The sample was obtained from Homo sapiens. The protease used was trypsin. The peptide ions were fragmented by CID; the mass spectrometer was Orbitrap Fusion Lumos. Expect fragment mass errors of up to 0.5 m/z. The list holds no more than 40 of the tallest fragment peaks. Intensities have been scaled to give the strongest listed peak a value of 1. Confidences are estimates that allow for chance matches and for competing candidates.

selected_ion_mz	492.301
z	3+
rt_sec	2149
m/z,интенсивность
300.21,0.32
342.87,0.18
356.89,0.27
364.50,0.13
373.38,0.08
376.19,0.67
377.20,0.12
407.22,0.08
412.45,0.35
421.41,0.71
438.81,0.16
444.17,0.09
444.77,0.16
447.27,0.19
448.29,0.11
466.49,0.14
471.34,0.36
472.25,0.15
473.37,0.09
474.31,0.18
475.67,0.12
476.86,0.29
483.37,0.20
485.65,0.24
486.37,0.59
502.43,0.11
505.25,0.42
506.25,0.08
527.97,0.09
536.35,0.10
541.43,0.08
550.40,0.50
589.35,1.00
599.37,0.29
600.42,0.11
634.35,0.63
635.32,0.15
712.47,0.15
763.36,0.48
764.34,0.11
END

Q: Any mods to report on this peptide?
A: Yes. To be listed: a TMT 6/10/11-plex tag on K2 and a TMT 6/10/11-plex tag on K8.

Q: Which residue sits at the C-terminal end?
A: Lysine [K].

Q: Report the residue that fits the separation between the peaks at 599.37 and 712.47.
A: The interval measures 113.10 and matches leucine or isoleucine (L/I), residue mass 113.08.

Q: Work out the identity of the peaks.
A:
376.19	y1
505.25	y2
634.35	y3
763.36	y4
438.81	y5^2+
471.34	b2
599.37	b3
300.21	b3^2+
712.47	b4
356.89	b4^2+
421.41	b5^2+
550.40	b7^2+
476.86	b6-H2O^2+
541.43	b7-H2O^2+
377.20	y1 13C
472.25	b2 13C
506.25	y2 13C
600.42	b3 13C
635.32	y3 13C
764.34	y4 13C

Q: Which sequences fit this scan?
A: LK[TMT6plex]QLEEEK[TMT6plex]
Posterior probability: 98%

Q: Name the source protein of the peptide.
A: Coiled-coil domain-containing protein 169 (CCDC169, A6NNP5), residues 112 to 119 (shared; other genes: 3).

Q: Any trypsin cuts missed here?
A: The count is 1, after K2.

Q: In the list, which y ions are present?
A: y1, y2, y3, y4 and y5.